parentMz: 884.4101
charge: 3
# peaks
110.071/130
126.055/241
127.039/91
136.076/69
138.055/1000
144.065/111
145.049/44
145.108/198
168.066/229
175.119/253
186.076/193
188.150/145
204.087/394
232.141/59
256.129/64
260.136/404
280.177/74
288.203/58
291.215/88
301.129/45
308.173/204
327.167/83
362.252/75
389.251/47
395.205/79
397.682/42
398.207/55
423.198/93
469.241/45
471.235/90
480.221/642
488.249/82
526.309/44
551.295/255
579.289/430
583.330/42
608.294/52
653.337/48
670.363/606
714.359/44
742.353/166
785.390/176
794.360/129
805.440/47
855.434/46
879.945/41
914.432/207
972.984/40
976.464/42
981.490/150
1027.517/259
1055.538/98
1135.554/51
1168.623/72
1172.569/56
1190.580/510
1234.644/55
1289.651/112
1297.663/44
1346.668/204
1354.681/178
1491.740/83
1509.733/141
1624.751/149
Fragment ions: y1 (175.119); b1 (308.173); b2 (471.235); b3 (608.294); b5 (794.360); b5^2 (397.682); b7-18 (976.464); a1 (280.177); HexNAc fragment (138.055); HexNAc fragment (144.065); HexNAc-2H2O (168.066); HexNAc-H2O (186.076); HexNAc (204.087); Y0^2 (879.945); Y1^2 (981.490); imm(H) (110.071); imm(Y) (136.076); whole tag (145.108)
Matches:
1. [iTRAQ4plex]-YYHGELSYLN[Glycan:HexNAc2Hex3]VTR (90%)
PTMs: an iTRAQ 4-plex tag on the N-terminus and an N-glycan of composition HexNAc2Hex3 on N10 | Chemical formula: C112[13C]3H175N22[15N]O48 | Calculated monoisotopic mass: 2650.2031 Da | Explained intensity: 34% | Bonds covered: 5 of 12 | Observed mass: 2650.208 Da | Order not shown by the fragments: G4-E5, L6-T12

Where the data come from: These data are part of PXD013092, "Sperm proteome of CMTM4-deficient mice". Species: Mus musculus. Sample conditions: material: sperm; itraq mix: Cmtm4 knockout and wild type. Cleavage enzyme: trypsin. Mass spectrometer: Q Exactive.